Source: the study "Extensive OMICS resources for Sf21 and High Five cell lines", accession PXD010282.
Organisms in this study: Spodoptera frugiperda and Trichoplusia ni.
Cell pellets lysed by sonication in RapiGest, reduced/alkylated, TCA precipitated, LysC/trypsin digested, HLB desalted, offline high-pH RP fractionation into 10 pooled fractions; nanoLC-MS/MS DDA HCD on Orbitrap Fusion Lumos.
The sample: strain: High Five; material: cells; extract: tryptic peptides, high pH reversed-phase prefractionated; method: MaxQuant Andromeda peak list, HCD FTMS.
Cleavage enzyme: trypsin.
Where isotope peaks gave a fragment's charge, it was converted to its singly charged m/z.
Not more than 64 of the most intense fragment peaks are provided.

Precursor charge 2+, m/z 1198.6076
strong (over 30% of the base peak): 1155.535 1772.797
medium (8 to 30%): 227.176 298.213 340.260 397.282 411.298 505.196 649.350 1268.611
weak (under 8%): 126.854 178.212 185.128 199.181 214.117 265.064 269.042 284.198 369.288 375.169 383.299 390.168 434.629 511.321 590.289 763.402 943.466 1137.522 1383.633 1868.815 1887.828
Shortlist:
1. ILLAVNPYEDIPDMYSSNTIK (confidence 90%)
Molecular formula: C108H170N24O35S | Precursor mass error: +1.1 ppm | Matched intensity: 90% | Neutral mass: 2395.201 Da | Specificity: one end was not made by the enzyme
Annotated peaks:
- internal LA, 185.128
- a2, 199.181
- internal VN, 214.117
- b2, 227.176
- internal LAV, 284.198
- internal LLA, 298.213
- b3, 340.260
- internal NPY, 375.169
- a4, 383.299
- internal PYE, 390.168
- internal LLAV, 397.282
- b4, 411.298
- internal PYED, 505.196
- y6, 649.350
- y8, 943.466
- y10-H2O, 1137.522
- y10, 1155.535
- y11, 1268.611
- y12, 1383.633
- y15, 1772.797
- y16-H2O, 1868.815